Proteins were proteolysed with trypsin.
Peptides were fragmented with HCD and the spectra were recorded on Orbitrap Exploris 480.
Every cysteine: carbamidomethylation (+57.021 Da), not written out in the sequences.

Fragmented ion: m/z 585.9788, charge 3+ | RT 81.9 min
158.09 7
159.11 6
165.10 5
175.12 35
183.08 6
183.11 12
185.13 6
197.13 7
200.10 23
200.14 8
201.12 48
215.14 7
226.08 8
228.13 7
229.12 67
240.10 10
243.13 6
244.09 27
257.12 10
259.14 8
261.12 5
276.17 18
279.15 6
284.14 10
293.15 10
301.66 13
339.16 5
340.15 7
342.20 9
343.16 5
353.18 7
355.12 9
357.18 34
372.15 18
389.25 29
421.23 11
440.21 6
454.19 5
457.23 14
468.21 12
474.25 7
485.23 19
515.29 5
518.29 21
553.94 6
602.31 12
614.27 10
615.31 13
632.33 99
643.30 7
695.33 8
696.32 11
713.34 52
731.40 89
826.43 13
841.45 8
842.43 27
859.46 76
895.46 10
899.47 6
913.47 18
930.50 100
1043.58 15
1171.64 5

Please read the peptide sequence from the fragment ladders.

Converting the precursor at m/z 585.9788 (3+) to neutral mass gives 1754.915 Da.

y series, read from the C-terminus, beginning at water plus a proton (19.018):
y1 175.12: +156.10 = R
y2 276.17: +101.05 = T
y3 389.25: +113.08 = L/I
y4 518.29: +129.04 = E
y5 632.33: +114.04 = N
y6 731.40: +99.07 = V
y7 859.46: +128.06 = Q
y8 930.50: +71.04 = A
y9 1043.58: +113.08 = L/I
y10 1171.64: +128.06 = Q
Whole peptide (MH+) minus the last y ion: 584.28 = residues left unassigned

Beginning at a proton (1.007), read the b ions from the N-terminus:
b2 229.12: +228.11 = a gap, perhaps D + L/I, or E + V, or M + P
b3 342.20: +113.08 = L/I
b4 457.23: +115.03 = D
b6 713.34: +256.11 = possibly Q + Q
b7 826.43: +113.09 = L/I

The complement of y 1171.64 lies 128.06 from b 457.23: Q

From these steps alone: (228.11 Da)LDQQLAQVNELTR. Any L could be I.

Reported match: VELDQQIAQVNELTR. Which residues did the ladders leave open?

VE accounts for the 228.11 gap (calc. 228.111).
Calculated mass 1754.916 Da; observed 1754.915 Da.

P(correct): 0.99
What each peak is:
175.12 → y1
276.17 → y2
389.25 → y3
518.29 → y4
632.33 → y5
731.40 → y6
859.46 → y7
930.50 → y8
1043.58 → y9
1171.64 → y10
229.12 → b2
342.20 → b3
457.23 → b4
713.34 → b6
826.43 → b7
158.09 → y1-NH3
259.14 → y2-NH3
615.31 → y5-NH3
841.45 → y7-H2O
842.43 → y7-NH3
421.23 → y7-H2O++
913.47 → y8-NH3
695.33 → b6-H2O
696.32 → b6-NH3
201.12 → a2
185.13 → internal IA
197.13 → internal LT-H2O
200.10 → internal AQ
200.14 → internal QV-CO
215.14 → internal LT
228.13 → internal QV
243.13 → internal EL
244.09 → internal DQ
257.12 → internal QQ
343.16 → internal VNE
357.18 → internal LDQ
372.15 → internal DQQ
485.23 → internal LDQQ